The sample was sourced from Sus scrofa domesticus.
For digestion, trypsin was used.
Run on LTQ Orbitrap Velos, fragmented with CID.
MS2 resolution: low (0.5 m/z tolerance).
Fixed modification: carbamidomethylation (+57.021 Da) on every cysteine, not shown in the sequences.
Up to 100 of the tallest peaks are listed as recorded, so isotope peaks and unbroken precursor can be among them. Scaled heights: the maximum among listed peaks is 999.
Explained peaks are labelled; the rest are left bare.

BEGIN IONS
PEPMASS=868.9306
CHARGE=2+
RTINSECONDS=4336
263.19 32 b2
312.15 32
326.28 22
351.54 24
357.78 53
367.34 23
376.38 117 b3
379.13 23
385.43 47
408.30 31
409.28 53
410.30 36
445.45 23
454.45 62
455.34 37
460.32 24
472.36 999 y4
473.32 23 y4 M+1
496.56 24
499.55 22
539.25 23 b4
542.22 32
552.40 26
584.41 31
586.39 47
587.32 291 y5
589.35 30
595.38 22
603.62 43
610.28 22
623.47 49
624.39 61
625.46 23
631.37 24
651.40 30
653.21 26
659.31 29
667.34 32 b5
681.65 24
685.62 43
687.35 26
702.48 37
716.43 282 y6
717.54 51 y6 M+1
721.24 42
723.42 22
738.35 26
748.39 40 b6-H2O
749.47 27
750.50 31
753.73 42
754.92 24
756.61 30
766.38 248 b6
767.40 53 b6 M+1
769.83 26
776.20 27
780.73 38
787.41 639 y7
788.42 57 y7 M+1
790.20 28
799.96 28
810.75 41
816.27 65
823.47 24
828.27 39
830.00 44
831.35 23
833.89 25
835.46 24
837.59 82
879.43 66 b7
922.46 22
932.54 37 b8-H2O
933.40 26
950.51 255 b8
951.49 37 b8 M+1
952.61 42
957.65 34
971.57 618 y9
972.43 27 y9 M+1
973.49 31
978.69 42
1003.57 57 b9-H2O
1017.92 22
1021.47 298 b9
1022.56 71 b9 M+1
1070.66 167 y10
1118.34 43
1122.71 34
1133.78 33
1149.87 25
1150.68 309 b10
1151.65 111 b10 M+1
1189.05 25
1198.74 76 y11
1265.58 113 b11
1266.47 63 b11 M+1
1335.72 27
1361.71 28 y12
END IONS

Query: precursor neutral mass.
It comes to 1735.847 Da, via (m/z − 1.00728) × 2.

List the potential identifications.
  DM(ox)IYQVLAAEDPSLR	secure

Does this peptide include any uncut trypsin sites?
It has none.

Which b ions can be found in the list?
b2, b3, b4, b5, b6, b7, b8, b9, b10 and b11.